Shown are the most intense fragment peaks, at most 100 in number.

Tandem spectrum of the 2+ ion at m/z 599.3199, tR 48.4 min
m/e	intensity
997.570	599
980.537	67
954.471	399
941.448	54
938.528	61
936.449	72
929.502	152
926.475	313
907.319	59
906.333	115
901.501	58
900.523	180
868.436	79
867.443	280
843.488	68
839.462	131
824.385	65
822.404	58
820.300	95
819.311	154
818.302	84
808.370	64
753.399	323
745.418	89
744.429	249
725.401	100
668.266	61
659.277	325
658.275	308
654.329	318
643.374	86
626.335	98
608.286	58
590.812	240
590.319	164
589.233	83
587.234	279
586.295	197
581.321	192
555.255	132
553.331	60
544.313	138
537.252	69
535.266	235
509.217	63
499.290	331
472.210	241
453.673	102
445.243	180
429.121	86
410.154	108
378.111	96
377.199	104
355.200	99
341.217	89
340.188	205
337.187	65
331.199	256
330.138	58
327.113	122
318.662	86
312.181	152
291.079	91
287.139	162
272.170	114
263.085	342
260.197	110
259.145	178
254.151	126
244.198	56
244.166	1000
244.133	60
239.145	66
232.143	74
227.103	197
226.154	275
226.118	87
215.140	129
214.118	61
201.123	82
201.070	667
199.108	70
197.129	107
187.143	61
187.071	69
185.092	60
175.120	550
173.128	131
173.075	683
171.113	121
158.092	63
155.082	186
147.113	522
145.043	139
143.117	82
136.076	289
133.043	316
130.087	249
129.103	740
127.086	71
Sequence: no peptide assigned
Precursor neutral mass: 1196.625 Da

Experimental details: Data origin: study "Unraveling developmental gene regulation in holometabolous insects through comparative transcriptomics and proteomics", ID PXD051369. The sample was obtained from Bombyx mori. The sample: material: whole animal; time: pupa, day 3 post-pupation; stage: pupa. For digestion, trypsin was used. The instrument in this experiment was Orbitrap Exploris 480; ions were fragmented by HCD.